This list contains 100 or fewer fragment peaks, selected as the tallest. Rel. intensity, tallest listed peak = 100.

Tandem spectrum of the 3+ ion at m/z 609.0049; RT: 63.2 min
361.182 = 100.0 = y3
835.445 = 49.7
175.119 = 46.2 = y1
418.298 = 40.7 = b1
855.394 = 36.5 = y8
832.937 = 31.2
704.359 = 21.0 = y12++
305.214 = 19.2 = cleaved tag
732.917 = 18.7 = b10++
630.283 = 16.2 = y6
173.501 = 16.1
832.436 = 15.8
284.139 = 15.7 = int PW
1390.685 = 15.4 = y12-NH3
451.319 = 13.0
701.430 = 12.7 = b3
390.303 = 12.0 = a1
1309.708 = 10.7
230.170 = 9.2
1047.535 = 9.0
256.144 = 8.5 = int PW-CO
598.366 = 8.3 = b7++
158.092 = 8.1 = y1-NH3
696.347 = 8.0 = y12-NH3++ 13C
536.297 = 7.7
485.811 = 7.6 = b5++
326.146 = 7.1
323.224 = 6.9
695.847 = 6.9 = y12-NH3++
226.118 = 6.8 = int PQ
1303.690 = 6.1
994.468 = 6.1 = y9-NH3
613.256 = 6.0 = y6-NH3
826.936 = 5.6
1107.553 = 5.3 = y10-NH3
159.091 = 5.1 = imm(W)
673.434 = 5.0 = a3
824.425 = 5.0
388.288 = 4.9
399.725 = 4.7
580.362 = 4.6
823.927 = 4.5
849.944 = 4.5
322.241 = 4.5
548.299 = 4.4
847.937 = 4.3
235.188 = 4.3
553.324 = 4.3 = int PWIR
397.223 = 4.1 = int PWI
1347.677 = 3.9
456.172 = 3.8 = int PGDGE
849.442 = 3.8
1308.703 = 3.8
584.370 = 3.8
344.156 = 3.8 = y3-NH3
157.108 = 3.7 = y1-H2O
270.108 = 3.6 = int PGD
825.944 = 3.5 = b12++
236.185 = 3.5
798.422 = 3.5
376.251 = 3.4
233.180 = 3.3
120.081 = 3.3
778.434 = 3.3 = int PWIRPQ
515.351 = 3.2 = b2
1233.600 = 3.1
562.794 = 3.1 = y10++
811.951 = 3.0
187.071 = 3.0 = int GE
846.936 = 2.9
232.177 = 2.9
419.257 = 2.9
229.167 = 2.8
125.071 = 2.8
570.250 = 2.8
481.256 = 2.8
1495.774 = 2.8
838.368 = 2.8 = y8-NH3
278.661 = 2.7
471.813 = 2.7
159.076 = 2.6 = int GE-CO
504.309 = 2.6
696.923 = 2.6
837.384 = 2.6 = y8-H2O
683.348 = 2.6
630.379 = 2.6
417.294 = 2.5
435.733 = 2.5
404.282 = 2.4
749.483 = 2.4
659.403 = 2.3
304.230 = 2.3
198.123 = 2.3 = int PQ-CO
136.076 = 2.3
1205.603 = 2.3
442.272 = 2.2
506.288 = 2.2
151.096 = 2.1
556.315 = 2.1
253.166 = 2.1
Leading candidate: (+304.21)-LPWIRPQPGDGER [secure, 99%]
Modifications: a TMTpro tag on the N-terminus; Theoretical neutral mass: 1823.9967 Da; Error: -2.1 ppm; Share of listed intensity explained: 59%; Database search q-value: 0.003; Observed mass: 1823.993 Da; Order taken from the database: I4-R5, P6-Q7, P8-D10, G11-E12

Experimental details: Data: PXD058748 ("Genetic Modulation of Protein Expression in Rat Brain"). Material from Rattus norvegicus was analysed. Experimental condition: material: whole brain. Digestion protease: trypsin. MS instrument: Orbitrap Fusion | fragmentation: HCD.